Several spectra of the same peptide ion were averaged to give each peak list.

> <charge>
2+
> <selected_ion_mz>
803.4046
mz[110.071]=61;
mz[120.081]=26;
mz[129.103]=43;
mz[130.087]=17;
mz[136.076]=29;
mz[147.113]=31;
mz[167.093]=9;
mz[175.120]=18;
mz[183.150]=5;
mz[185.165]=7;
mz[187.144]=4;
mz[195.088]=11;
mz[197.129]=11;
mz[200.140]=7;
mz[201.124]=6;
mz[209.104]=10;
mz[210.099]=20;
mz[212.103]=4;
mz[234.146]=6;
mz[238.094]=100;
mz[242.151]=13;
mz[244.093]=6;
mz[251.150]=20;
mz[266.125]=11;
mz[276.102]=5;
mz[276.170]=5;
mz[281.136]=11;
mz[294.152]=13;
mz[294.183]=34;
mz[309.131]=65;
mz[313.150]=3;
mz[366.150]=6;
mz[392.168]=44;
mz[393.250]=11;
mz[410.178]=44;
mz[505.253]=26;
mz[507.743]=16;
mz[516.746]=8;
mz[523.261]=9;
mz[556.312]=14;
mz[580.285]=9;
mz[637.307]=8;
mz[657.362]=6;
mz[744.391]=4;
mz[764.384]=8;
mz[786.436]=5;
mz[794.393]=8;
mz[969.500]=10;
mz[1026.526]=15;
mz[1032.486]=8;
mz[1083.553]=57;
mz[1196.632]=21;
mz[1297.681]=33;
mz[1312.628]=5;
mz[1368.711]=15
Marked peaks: 147.113 is y1; 294.183 is y2; 393.250 is y3; 556.312 is y4; 657.362 is y5; 969.500 is y8; 1026.526 is y9; 1083.553 is y10; 1196.632 is y11; 1297.681 is y12; 1368.711 is y13; 238.094 is b2; 309.131 is b3; 410.178 is b4; 523.261 is b5; 580.285 is b6; 637.307 is b7; 1312.628 is b13; 129.103 is y1-H2O; 130.087 is y1-NH3; 276.170 is y2-H2O; 744.391 is y14-H2O²⁺; 392.168 is b4-H2O; 505.253 is b5-H2O; 1032.486 is b11-H2O; 516.746 is b11-H2O²⁺; 210.099 is a2; 281.136 is a3; 794.393 is p-H2O²⁺; 209.104 is internal HA; 212.103 is internal PN; 313.150 is internal PNT; 110.071 is immonium H; 120.081 is immonium F; 136.076 is immonium Y
Best match: (carb)-GHATLGGPNTTYVFK
Estimated probability: 0.99
Modified residues: carbamylation on the N-terminus
Elemental formula: C72H108N20O22
Theoretical neutral mass: 1604.7947 Da
Intensity explained: 81%
Bond coverage: 11 of 14
Protein match: Peptidase E (pepE, P0A7C6)
Position in protein: 201-215
Species: Escherichia coli
Order taken from the database: G1-H2, P8-T10

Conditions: Sample origin: Escherichia coli. The data were collected using HCD fragmentation.